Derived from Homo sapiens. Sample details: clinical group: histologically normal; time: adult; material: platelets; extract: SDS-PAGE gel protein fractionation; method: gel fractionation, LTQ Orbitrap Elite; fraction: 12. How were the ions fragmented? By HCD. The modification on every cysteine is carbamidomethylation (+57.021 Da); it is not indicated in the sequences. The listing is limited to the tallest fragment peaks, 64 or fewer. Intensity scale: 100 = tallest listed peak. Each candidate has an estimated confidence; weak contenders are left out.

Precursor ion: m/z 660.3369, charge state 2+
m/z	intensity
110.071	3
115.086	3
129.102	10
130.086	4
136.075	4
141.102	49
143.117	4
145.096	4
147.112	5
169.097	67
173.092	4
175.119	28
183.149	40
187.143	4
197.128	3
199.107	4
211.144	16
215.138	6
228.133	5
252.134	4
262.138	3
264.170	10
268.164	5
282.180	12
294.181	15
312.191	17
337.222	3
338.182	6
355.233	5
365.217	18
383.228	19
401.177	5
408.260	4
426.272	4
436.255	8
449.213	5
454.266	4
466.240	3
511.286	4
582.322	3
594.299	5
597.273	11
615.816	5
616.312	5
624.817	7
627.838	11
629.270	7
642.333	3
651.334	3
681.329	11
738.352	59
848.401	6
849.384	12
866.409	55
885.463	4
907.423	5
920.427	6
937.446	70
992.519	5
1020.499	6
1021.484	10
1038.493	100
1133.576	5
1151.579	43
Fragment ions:
y(1) +R 175.12
y(2) +Y 338.18
y(3) +Q 466.24
y(4) +Q 594.30
y(5) +S 681.33
y(6) +G 738.35
y(7) +Q 866.41
y(8) +A 937.45
y(9) +T 1038.49
y(10) +L 1151.58
y(11)++ +P 624.82
b(2) +AP 169.10
b(3) +L 282.18
b(4) +T 383.23
b(5) +A 454.27
b(6) +Q 582.32
y(3)-NH3 449.21
y(7)-H2O 848.40
y(7)-NH3 849.38
y(8)-NH3 920.43
y(10)-H2O 1133.58
y(11)-H2O++ 615.82
b(3)-H2O 264.17
b(4)-H2O 365.22
b(5)-H2O 436.26
a(2) 141.10
a(4) 355.23
a(5) 426.27
p-H2O++ 651.33
TA-CO internal 145.10
TA internal 173.09
PL-CO internal 183.15
LT-CO internal 187.14
LT-H2O internal 197.13
PL internal 211.14
LT internal 215.14
PLT-H2O internal 294.18
PLT internal 312.19
QGSQ internal 401.18
PLTAQ internal 511.29
imm(Y) 136.08
y(11)-H2O++ iso1 616.31
Call: APLTAQGSQQYR
How sure: 99%
Other contenders: none in contention
Formula: C56H90N18O19; Calculated mass: 1318.6630 Da; Precursor error: -2.8 ppm; Explained intensity: 86%; Bond coverage: 11 of 11; Protein's organism: Homo sapiens; Measured neutral mass: 1318.659 Da